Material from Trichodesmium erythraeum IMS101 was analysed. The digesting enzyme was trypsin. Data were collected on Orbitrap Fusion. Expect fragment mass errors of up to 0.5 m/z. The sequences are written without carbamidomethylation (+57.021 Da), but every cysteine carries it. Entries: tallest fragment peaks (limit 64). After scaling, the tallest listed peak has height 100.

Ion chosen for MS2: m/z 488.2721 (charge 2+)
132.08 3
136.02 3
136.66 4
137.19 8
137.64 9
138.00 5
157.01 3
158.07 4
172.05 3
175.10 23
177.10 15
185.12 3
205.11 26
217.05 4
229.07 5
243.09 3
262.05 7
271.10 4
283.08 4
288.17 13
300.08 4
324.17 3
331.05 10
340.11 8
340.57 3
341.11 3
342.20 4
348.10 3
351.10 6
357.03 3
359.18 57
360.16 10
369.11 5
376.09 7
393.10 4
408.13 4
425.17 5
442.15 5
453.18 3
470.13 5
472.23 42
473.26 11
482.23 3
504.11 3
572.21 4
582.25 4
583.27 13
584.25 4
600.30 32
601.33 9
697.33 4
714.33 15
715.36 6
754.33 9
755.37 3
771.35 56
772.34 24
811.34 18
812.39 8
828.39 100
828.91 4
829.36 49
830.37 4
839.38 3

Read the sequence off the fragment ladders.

The neutral mass of the precursor (m/z 488.2721, 2+) is 974.530 Da.

The y ions, taken from the C-terminus, build up from water plus a proton (19.018):
y1 175.10: +156.08 = R
y2 288.17: +113.07 = L/I
y3 359.18: +71.01 = A
y4 472.23: +113.05 = L/I
y5 600.30: +128.07 = K/Q
y6 714.33: +114.03 = N
y7 771.35: +57.02 = G
y8 828.39: +57.04 = G
From the final y ion to the whole peptide (MH+): 147.15 = F

b series | from N-terminus | start H+ (1.007):
b2 205.11: +204.10 = possibly F + G, or G + M(+15.99)
b3 262.05: +56.94 = G
b4 376.09: +114.04 = N
b5 504.11: +128.02 = K/Q

It matches FGGNQIALR, which is 974.530 Da by calculation. These steps cannot tell L from I or K from Q.

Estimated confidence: very high, 99%
Interpreted peaks:
| m/z | ion |
|---|---|
| 175.10 | y1 |
| 288.17 | y2 |
| 359.18 | y3 |
| 472.23 | y4 |
| 600.30 | y5 |
| 714.33 | y6 |
| 771.35 | y7 |
| 828.39 | y8 |
| 205.11 | b2 |
| 262.05 | b3 |
| 376.09 | b4 |
| 504.11 | b5 |
| 157.01 | y1-H2O |
| 158.07 | y1-NH3 |
| 271.10 | y2-NH3 |
| 342.20 | y3-NH3 |
| 583.27 | y5-NH3 |
| 697.33 | y6-NH3 |
| 754.33 | y7-NH3 |
| 811.34 | y8-NH3 |
| 177.10 | a2 |
| 348.10 | a4 |
| 360.16 | y3 isotope |
| 473.26 | y4 isotope |
| 584.25 | y5-NH3 isotope |
| 601.33 | y5 isotope |
| 715.36 | y6 isotope |
| 755.37 | y7-NH3 isotope |
| 772.34 | y7 isotope |
| 812.39 | y8-NH3 isotope |